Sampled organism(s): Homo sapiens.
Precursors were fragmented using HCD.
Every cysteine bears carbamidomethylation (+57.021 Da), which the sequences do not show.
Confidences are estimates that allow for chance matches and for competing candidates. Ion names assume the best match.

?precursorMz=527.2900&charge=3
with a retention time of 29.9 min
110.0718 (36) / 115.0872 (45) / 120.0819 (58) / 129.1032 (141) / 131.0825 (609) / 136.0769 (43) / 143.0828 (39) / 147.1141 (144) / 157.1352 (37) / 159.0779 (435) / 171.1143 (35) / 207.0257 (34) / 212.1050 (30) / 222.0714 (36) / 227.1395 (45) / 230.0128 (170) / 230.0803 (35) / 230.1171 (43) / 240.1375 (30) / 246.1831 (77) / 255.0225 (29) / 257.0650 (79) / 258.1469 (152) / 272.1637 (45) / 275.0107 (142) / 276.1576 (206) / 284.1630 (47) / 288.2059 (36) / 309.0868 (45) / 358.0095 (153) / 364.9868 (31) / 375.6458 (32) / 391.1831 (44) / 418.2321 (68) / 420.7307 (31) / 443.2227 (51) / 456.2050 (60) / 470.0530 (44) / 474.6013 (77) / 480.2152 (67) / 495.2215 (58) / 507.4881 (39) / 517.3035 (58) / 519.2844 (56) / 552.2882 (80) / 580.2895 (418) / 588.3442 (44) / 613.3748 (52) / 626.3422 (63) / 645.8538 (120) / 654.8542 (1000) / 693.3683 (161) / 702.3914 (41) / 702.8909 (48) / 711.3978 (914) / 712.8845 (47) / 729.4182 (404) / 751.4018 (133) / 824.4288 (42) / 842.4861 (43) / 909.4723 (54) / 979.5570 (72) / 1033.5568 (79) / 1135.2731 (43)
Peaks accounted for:
mz,ion
110.07,Imm-H
129.10,y1-H2O
131.08,a2
147.11,y1
159.08,b2
171.11,int(LG)
258.15,y2-H2O
272.16,b3
276.16,y2
391.18,y3
474.60,y13^3
519.28,y4
626.34,y11^2
645.85,y12-H2O^2
654.85,y12^2
702.39,y13-H2O^2
702.89,y13-NH3^2
711.40,y13^2
729.42,y6
979.56,y8
Ranking: {"SALGGQSHLPIKDEK": 0.99}
Modifications: none
Theoretical neutral mass: 1578.8366 Da
Precursor error: +7.3 ppm
Explained intensity: 61%
Bond coverage: 9 of 14
From protein: Transducin-like enhancer protein 4 (TLE4, Q04727)
Observed mass: 1578.848 Da
Order not fixed by the main ion series: S1-A2, G5-S7, H8-L9, P10-I11